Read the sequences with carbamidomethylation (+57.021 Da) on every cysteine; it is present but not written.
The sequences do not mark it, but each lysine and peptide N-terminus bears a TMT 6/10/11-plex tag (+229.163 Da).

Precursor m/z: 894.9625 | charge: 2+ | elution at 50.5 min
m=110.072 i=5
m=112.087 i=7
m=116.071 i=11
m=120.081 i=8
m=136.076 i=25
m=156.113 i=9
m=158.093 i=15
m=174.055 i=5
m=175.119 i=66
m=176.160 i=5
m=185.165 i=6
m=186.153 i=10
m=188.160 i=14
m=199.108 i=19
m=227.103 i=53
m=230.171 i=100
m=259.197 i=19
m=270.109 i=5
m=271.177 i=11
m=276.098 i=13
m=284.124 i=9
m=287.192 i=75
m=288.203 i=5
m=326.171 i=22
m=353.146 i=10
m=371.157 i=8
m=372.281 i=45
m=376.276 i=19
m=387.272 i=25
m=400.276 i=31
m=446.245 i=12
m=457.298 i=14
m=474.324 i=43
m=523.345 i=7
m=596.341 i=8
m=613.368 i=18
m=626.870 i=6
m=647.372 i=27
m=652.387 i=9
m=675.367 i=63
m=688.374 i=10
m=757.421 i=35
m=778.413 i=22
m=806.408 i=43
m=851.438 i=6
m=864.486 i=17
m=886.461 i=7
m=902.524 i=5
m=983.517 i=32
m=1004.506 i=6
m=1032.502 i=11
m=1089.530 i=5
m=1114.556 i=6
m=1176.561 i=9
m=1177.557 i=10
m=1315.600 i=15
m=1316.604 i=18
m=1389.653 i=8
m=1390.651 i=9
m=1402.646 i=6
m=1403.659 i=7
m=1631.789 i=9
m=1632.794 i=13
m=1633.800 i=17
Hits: {"GIGW[Dioxidation]MPEGSPEVLR": "90%"}
Precursor error: +1.4 ppm | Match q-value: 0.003 | Protein match: Nebulin (Neb, A0A571BF58) | Residues: 4603-4616 | Order not fixed by the main ion series: P10-E11
Ion assignments:
| m/z | ion |
|---|---|
| 112.087 | R-NH3 immonium |
| 158.093 | y1-NH3 |
| 175.119 | y1 |
| 199.108 | internal PE-CO |
| 227.103 | internal PE |
| 230.171 | intact tag |
| 259.197 | a1 |
| 271.177 | y2-NH3 |
| 276.098 | internal GW[Dioxidation] |
| 284.124 | internal PEG |
| 287.192 | b1 |
| 288.203 | y2 |
| 326.171 | internal PEV |
| 371.157 | internal PEGS |
| 372.281 | a2 |
| 387.272 | y3 |
| 400.276 | b2 |
| 457.298 | b3 |
| 596.341 | y5-NH3 |
| 613.368 | y5 |
| 647.372 | a4 |
| 675.367 | b4 |
| 757.421 | y7 |
| 778.413 | a5 |
| 806.408 | b5 |
| 886.461 | y8 |
| 983.517 | y9 |
| 1004.506 | a7 |
| 1032.502 | b7 |
| 1089.530 | b8 |
| 1114.556 | y10 |
| 1176.561 | b9 |
| 1177.557 | b9+i |
| 1315.600 | y11-NH3 |
| 1316.604 | y11-NH3+i |
| 1389.653 | y12 |
| 1390.651 | y12+i |
| 1402.646 | b11 |
| 1403.659 | b11+i |

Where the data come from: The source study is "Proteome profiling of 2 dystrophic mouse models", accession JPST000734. The sample comes from Mus musculus. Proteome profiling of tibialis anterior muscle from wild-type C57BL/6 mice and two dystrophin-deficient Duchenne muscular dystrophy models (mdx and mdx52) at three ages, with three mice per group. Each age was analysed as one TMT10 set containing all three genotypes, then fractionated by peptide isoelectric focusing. The sample: strain: C57BL/6 background; material: tibialis anterior muscle; health: mixed: healthy and Duchenne muscular dystrophy models; multiplexed genotypes: wild type, mdx, mdx52 (3 mice each); fraction: IEF fraction 48. Protease used: trypsin. MS instrument: Q Exactive | fragmentation: HCD.